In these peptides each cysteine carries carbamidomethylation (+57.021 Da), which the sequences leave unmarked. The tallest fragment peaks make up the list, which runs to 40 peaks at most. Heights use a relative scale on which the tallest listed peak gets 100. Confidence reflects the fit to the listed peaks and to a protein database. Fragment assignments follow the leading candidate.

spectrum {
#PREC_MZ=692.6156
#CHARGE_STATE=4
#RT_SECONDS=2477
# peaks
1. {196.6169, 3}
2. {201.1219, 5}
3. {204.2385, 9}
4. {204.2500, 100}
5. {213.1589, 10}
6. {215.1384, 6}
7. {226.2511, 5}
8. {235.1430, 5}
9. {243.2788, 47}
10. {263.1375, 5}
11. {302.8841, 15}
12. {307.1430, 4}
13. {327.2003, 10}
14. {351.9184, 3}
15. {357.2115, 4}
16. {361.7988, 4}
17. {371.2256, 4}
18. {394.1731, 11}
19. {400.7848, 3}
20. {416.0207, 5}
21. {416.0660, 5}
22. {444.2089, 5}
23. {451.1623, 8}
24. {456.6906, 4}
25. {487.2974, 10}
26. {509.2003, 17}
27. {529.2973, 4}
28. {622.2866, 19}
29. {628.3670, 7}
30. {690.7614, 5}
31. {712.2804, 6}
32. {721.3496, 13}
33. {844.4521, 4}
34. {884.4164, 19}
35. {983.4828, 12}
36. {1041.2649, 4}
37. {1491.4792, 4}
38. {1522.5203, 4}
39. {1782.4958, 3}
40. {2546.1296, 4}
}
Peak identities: 622.2866 = y5; 884.4164 = y7; 509.2003 = y4; 721.3496 = y6; 983.4828 = y8; 394.1731 = y3; 213.1589 = b2; 628.3670 = b6; 444.2089 = internal TIND; 307.1430 = y2
Match: VILSTNIAETSITINDVVYVIDSCK
Estimated probability: 0.90
Other candidates: none
Chemical formula: C121H203N29O42S
Theoretical neutral mass: 2766.4361 Da
Share of listed intensity explained: 28%
Cleavages seen: 9 of 24
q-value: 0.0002
From protein: ATP-dependent RNA helicase A (Dhx9, O70133)
Location: 711-735
Measured neutral mass: 2766.433 Da
Order taken from the database: V1-I2, L3-N6, I7-V17, C24-K25

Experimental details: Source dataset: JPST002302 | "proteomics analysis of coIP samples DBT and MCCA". The sample was obtained from Mus musculus. Experimental condition: genotype: wild type; treatment: anti-MCCA antibody pull-down. Protease used: trypsin. The mass spectrometer used was Q Exactive, with HCD as the fragmentation method.